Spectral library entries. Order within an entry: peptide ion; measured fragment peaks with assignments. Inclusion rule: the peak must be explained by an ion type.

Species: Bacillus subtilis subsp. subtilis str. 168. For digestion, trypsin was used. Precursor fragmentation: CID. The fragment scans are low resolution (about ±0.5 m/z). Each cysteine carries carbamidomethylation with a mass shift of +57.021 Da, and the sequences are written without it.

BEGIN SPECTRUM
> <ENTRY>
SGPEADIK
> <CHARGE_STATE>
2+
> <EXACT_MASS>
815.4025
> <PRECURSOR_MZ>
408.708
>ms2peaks
336.7 (rel. 100) [y6²⁺]
260.2 (rel. 26) [y2]
557.2 (rel. 20) [b6]
399.5 (rel. 19) [prec-H2O²⁺]
672.3 (rel. 14) [y6]
365.1 (rel. 8) [y7²⁺]
446.3 (rel. 5) [y4]
670.3 (rel. 5) [b7]
539.1 (rel. 4) [b6-H2O]
375.2 (rel. 3) [y3]
147.1 (rel. 3) [y1]
575.3 (rel. 2) [y5]
145.0 (rel. 2) [b2]
729.4 (rel. 2) [y7]
371.2 (rel. 2) [b4]
442.2 (rel. 1) [b5]
END SPECTRUM
Conf.: very strong

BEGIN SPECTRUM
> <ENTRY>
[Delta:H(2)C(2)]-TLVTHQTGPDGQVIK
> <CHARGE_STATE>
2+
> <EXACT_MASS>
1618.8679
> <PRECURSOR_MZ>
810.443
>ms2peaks
544.4 (rel. 100) [y5]
914.6 (rel. 92) [y9]
1076.7 (rel. 70) [b10]
801.7 (rel. 61) [prec-H2O²⁺]
706.3 (rel. 58) [b6]
631.6 (rel. 43) [b12²⁺]
1280.8 (rel. 41) [y12]
1360.7 (rel. 40) [b13]
640.9 (rel. 37) [y12²⁺]
1042.6 (rel. 27) [y10]
1179.7 (rel. 26) [y11]
578.4 (rel. 25) [b5]
864.6 (rel. 24) [b8]
1281.7 (rel. 23) [y12 M+1]
756.4 (rel. 23) [y7]
915.6 (rel. 20) [y9 M+1]
1474.0 (rel. 19) [b14]
707.5 (rel. 16) [b6 M+1]
1261.7 (rel. 14) [b12]
1077.6 (rel. 14) [b10 M+1]
1379.9 (rel. 12) [y13]
END SPECTRUM
Conf.: strong